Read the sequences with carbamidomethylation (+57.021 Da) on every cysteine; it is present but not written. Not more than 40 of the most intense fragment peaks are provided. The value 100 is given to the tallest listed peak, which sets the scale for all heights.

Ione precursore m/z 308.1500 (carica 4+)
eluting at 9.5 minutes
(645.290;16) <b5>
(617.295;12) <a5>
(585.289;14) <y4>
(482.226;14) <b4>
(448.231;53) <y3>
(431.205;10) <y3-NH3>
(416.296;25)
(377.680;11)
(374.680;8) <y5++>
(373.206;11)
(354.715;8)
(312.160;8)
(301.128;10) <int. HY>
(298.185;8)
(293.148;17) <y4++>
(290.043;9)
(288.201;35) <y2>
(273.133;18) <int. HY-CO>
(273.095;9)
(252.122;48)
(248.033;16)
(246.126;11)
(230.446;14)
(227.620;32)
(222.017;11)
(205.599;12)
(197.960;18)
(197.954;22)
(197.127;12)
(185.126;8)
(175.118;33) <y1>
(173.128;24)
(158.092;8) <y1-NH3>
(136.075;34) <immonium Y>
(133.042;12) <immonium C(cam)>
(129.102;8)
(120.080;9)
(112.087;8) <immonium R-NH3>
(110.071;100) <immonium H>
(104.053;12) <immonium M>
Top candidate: MRGHYHCLR
Probability: 99%
Molecular formula: C51H80N20O12S2
Calculated mass: 1228.5706 Da
Cleavages seen: 5 of 8
Source protein: Zinc finger protein castor homolog 1 (CASZ1, Q86V15)
Organism: Homo sapiens
Measured neutral mass: 1228.571 Da

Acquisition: Sample source (organism): Homo sapiens. The sample: strain: HEK293; material: cells; method: SILAC labelling; fraction: 05. Digestion protease: trypsin. Fragmentation was carried out by HCD.